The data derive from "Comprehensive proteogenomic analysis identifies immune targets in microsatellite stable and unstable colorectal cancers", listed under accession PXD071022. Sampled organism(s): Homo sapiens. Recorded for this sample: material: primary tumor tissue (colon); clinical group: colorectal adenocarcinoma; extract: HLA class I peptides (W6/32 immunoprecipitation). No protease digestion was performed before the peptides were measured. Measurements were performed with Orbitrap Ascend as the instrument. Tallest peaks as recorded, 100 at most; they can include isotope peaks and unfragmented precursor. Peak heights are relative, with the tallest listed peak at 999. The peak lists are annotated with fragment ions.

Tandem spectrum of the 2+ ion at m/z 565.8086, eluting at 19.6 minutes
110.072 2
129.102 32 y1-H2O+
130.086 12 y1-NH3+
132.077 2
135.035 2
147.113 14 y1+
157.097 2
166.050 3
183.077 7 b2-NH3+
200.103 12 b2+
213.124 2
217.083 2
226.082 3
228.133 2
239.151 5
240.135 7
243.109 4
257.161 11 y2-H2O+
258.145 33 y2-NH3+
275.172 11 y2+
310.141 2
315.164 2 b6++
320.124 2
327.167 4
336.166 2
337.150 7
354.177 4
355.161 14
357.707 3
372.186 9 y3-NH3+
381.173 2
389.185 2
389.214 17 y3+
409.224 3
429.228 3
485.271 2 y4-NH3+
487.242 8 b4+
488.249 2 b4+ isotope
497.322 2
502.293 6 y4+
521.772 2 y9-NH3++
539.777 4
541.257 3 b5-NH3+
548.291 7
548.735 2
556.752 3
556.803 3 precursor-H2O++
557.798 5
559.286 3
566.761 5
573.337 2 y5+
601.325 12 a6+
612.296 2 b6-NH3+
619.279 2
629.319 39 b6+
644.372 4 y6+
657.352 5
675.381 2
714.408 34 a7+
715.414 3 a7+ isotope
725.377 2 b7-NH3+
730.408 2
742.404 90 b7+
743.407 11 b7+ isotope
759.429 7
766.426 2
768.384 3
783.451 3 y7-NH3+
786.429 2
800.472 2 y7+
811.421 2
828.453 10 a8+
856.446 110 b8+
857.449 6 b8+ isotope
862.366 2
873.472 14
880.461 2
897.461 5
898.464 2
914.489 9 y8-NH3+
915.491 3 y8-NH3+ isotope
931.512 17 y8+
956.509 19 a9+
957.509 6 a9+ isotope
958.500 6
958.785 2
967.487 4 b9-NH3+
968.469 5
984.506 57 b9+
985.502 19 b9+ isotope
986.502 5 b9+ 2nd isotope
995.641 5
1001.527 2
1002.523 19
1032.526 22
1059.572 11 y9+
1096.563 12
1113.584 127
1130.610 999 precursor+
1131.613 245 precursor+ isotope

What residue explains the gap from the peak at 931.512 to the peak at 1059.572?
With a residue mass of 128.059, glutamine (Q) matches the gap of 128.060.

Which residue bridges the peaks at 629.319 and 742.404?
Here the gap is 113.085, a match for leucine or isoleucine (L/I) with its residue mass of 113.084.

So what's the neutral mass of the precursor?
It is 1129.603 Da, since (m/z − 1.00728) × 2 gives that value.

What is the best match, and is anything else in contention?
1. AQMRAAINQK (prob. 0.99)

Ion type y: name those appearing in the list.
y1, y2, y3, y4, y5, y6, y7, y8 and y9.

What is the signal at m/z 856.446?
The signal at m/z 856.446 is annotated b8+: the first 8 residues (AQMRAAIN), charge 1+.

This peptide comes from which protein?
Transcription and mRNA export factor ENY2 (ENY2, Q9NPA8), residues 10 to 19.

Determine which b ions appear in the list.
b2, b4, b6, b7, b8 and b9.